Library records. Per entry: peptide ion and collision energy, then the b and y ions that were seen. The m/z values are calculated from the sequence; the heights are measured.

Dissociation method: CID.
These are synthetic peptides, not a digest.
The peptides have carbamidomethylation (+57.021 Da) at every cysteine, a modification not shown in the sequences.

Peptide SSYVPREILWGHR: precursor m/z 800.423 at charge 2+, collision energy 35
312.178	6	y2
338.135	19	b3
369.199	11	y3
410.203	6	b7(2+)
437.203	8	b4
466.745	3	b8(2+)
523.287	6	b9(2+)
555.279	25	y4
582.325	42	y9(2+)
616.327	6	b10(2+)
631.859	17	y10(2+)
644.838	6	b11(2+)
668.363	22	y5
690.357	19	b6
713.391	31	y11(2+)
756.907	56	y12(2+)
781.447	36	y6
819.400	19	b7
910.489	33	y7
932.484	11	b8
1045.568	28	b9
1066.590	3	y8
1163.643	11	y9
1231.647	33	b10
1288.668	36	b11
1425.775	100	y11

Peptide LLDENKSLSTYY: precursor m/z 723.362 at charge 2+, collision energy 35
227.175	12	b2
342.202	16	b3
345.145	91	y2
446.192	16	y3
457.253	2	b8(2+)
471.245	16	b4
488.243	5	y8(2+)
500.769	2	b9(2+)
533.224	81	y4
551.293	18	b10(2+)
552.764	8	y9(2+)
585.288	21	b5
610.278	44	y10(2+)
632.825	38	b11(2+)
646.308	9	y5
666.820	8	y11(2+)
713.383	26	b6
733.340	4	y6
800.415	20	b7
861.435	16	y7
913.499	100	b8
975.478	24	y8
1000.531	54	b9
1101.579	100	b10
1104.521	12	y9
1219.548	59	y10
1264.642	19	b11

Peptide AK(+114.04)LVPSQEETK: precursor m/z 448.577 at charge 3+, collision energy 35
147.113	2	y1
214.137	1	b3(2+)
248.160	43	y2
263.671	19	b4(2+)
312.197	9	b5(2+)
314.182	12	b2
317.656	4	y5(2+)
355.713	12	b6(2+)
377.203	4	y3
409.698	100	y7(2+)
419.743	9	b7(2+)
427.266	35	b3
459.232	4	y8(2+)
484.264	7	b8(2+)
506.246	28	y4
515.774	5	y9(2+)
526.335	93	b4
548.785	5	b9(2+)
599.309	9	b10(2+)
634.304	17	y5
710.420	2	b6
721.336	5	y6
818.389	21	y7

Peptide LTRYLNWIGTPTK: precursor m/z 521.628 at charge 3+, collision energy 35
308.687	5	y6(2+)
345.213	2	y3
381.219	4	b6(2+)
401.727	6	y7(2+)
446.261	4	y4
458.748	1	y8(2+)
474.259	17	b7(2+)
503.282	100	y5
530.801	6	b8(2+)
559.311	2	b9(2+)
609.835	1	b10(2+)
616.366	22	y6
647.388	3	b5
674.872	4	y11(2+)
725.396	2	y12(2+)
761.430	9	b6
802.446	6	y7
947.510	14	b7

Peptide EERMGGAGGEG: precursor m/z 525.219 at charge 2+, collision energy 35
205.082	13	y2
259.092	9	b2
262.103	18	y3
319.125	30	y4
366.161	3	b7(2+)
390.162	8	y5
394.671	2	b8(2+)
396.177	3	y9(2+)
415.194	23	b3
423.182	10	b9(2+)
447.183	50	y6
487.703	100	b10(2+)
504.205	30	y7
546.234	15	b4
603.255	8	b5
635.245	8	y8
660.277	3	b6
731.314	22	b7
788.336	12	b8
791.346	21	y9
845.357	26	b9

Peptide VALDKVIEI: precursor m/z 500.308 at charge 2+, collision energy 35
171.113	24	b2
261.145	22	y2
284.197	8	b3
370.239	2	b7(2+)
374.229	9	y3
399.224	7	b4
415.255	20	y7(2+)
434.761	47	b8(2+)
450.774	1	y8(2+)
473.297	3	y4
527.319	4	b5
601.392	7	y5
626.387	18	b6
716.419	31	y6
739.471	87	b7
829.503	100	y7
868.514	92	b8
900.540	11	y8

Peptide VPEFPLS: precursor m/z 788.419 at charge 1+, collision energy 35
316.187	41	y3
326.171	14	b3
463.255	32	y4
473.239	100	b4
570.292	12	b5
592.298	2	y5
683.376	81	b6
689.350	39	y6

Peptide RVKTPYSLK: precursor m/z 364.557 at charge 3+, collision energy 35
130.602	4	y2(2+)
147.113	6	y1
243.163	16	b4(2+)
256.177	4	b2
291.690	2	b5(2+)
304.176	76	y5(2+)
347.229	9	y3
354.700	12	y6(2+)
373.221	3	b6(2+)
384.272	100	b3
416.737	1	b7(2+)
468.282	2	y8(2+)
473.279	17	b8(2+)
485.319	7	b4
510.292	16	y4
607.345	47	y5
708.393	1	y6

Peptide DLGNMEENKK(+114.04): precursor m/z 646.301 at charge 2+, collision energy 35
229.118	10	b2
261.156	20	y1
286.140	5	b3
389.251	12	y2
400.183	17	b4
446.713	8	y6(2+)
503.294	38	y3
503.735	13	y7(2+)
516.227	5	b9(2+)
531.223	29	b5
532.245	96	y8(2+)
588.788	100	y9(2+)
632.336	47	y4
660.266	7	b6
761.379	55	y5
789.308	12	b7
892.419	38	y6
903.351	10	b8
1006.462	8	y7
1031.446	16	b9
1063.484	18	y8

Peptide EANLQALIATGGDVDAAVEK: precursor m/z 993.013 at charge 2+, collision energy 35
315.130	2	b3
375.224	8	y3
428.214	3	b4
446.261	4	y4
480.735	2	y10(2+)
517.298	5	y5
531.259	2	y11(2+)
556.273	5	b5
566.778	3	y12(2+)
623.320	2	y13(2+)
627.310	4	b6
632.325	11	y6
679.862	2	y14(2+)
715.380	2	y15(2+)
731.393	15	y7
740.394	12	b7
779.410	3	y16(2+)
835.952	39	y17(2+)
846.420	16	y8
853.478	30	b8
892.973	5	y18(2+)
903.442	35	y9
924.515	28	b9
928.492	11	y19(2+)
960.463	100	y10
1025.563	18	b10
1061.511	68	y11
1082.584	7	b11
1132.548	98	y12
1139.605	6	b12
1245.632	40	y13
1254.632	8	b13
1353.701	6	b14
1358.716	15	y14
1429.753	12	y15
1468.728	4	b15
1539.765	4	b16
1557.812	4	y16
1610.802	4	b17
1670.896	1	y17
1709.870	7	b18
1838.913	4	b19

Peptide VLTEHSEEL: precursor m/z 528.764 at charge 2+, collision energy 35
213.160	10	b2
261.145	2	y2
307.643	4	y5(2+)
398.695	6	b7(2+)
463.217	100	b8(2+)
614.278	10	y5
796.384	12	b7
844.368	35	y7
925.426	27	b8

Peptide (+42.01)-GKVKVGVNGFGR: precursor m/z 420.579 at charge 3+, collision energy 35
175.119	9	y1
190.108	1	y3(2+)
228.134	22	b2
232.140	15	y2
275.640	5	y5(2+)
277.687	4	b5(2+)
306.197	7	b6(2+)
325.174	3	y6(2+)
327.203	21	b3
353.685	2	y7(2+)
355.732	13	b7(2+)
379.209	19	y3
403.219	15	y8(2+)
412.753	6	b8(2+)
436.230	65	y4
441.264	1	b9(2+)
455.298	6	b4
467.267	68	y9(2+)
516.801	100	y10(2+)
543.309	4	b11(2+)
550.273	58	y5
554.366	6	b5
580.849	7	y11(2+)
611.388	11	b6
649.342	3	y6
706.363	12	y7
710.456	12	b7
805.432	17	y8

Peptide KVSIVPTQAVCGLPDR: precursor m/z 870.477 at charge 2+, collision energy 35
387.199	5	y3
428.287	3	b4
500.283	2	y4
527.355	16	b5
557.304	2	y5
558.777	1	y10(2+)
592.329	3	b11(2+)
607.303	5	y11(2+)
624.408	1	b6
656.838	4	y12(2+)
713.380	1	y13(2+)
717.335	5	y6
725.456	1	b7
756.896	2	y14(2+)
783.421	2	b15(2+)
806.430	8	y15(2+)
816.403	12	y7
853.514	8	b8
887.440	5	y8
924.551	1	b9
1015.499	2	y9
1023.620	3	b10
1116.547	2	y10
1183.650	2	b11
1213.599	100	y11
1312.668	16	y12
1353.756	5	b13
1425.752	2	y13
1512.784	7	y14
1565.836	4	b15
1611.852	2	y15